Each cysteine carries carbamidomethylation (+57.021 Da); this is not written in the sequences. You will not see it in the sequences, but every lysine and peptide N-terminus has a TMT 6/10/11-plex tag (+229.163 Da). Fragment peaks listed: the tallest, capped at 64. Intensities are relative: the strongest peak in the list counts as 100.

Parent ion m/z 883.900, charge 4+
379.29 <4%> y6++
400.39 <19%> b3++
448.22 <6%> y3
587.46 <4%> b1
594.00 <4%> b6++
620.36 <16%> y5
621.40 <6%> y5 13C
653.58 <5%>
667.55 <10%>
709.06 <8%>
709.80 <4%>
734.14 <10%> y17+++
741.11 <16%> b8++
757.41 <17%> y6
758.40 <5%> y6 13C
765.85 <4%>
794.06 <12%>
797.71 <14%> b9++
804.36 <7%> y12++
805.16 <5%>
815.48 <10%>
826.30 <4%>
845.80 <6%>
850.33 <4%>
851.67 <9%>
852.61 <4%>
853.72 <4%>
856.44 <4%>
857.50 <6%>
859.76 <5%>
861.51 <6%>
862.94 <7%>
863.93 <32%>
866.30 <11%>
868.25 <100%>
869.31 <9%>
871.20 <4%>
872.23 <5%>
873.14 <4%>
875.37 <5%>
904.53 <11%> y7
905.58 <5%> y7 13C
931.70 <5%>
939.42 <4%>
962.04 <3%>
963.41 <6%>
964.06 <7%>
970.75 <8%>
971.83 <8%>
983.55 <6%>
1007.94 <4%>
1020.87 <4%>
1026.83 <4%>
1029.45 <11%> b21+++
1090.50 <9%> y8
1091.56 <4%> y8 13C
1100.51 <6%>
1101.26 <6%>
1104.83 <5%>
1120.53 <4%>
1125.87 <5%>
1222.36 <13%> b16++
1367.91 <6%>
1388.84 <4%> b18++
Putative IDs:
- KPDINCFM[+15.9949]IGCDNCNEWFHGDCIR | secure, 99%
Explained intensity: 33%
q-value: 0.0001
Species: Homo sapiens
Observed mass: 3531.571 Da

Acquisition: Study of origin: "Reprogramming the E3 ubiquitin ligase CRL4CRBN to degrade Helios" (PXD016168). In terms of species, the sample is from Homo sapiens. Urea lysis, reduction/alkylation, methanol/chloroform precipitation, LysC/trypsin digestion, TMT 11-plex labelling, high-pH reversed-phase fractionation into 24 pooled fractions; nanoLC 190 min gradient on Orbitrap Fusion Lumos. The sample: run type: fraction series; strain: Jurkat; material: cells; health: T-cell acute lymphoblastic leukemia cell line; time: 4 hours; tmt channels: vehicle (DMSO) x3, ALV1 1 µM, ALV2 1 µM; fraction: 21. Protease used: trypsin. The spectra come from Orbitrap Fusion Lumos, and fragmentation was by CID. Low-resolution MS/MS; allow 0.5 m/z on fragment masses.